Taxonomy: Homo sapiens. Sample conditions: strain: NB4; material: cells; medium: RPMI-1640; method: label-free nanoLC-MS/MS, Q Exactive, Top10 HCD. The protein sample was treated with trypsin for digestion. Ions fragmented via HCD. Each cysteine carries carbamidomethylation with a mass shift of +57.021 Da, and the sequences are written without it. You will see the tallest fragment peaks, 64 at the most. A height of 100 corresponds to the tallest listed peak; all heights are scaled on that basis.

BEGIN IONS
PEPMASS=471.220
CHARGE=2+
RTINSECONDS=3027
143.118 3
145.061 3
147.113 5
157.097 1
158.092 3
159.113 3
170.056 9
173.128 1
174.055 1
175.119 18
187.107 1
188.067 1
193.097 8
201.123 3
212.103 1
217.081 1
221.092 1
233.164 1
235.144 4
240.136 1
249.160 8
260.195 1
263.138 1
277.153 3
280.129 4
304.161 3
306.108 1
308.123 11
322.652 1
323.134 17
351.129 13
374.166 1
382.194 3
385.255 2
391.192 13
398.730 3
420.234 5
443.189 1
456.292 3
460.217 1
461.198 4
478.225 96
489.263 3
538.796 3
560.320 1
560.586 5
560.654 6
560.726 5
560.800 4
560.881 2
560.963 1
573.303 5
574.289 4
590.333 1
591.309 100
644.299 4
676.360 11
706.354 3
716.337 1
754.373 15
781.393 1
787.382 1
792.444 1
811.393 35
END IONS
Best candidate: [+43.0058]-SGYLSSER
Match confidence: secure
Modifications: carbamylation on the N-terminus | Calculated mass: 940.4250 Da | Cleavages seen: 7 of 7 | Protein's organism: Homo sapiens | Neutral mass: 940.425 Da
Peak annotations: 175.12 [y1+], 304.16 [y2+], 391.19 [y3+], 478.23 [y4+], 591.31 [y5+], 754.37 [y6+], 811.39 [y7+], 188.07 [b2+], 351.13 [b3+], 158.09 [y1-NH3+], 374.17 [y3-NH3+], 460.22 [y4-H2O+], 461.20 [y4-NH3+], 573.30 [y5-H2O+], 170.06 [b2-H2O+], 323.13 [a3+], 173.13 [LS-CO internal], 193.10 [GY-CO internal], 201.12 [LS internal], 217.08 [SE internal], 221.09 [GY internal], 249.16 [YL-CO internal], 277.15 [YL internal]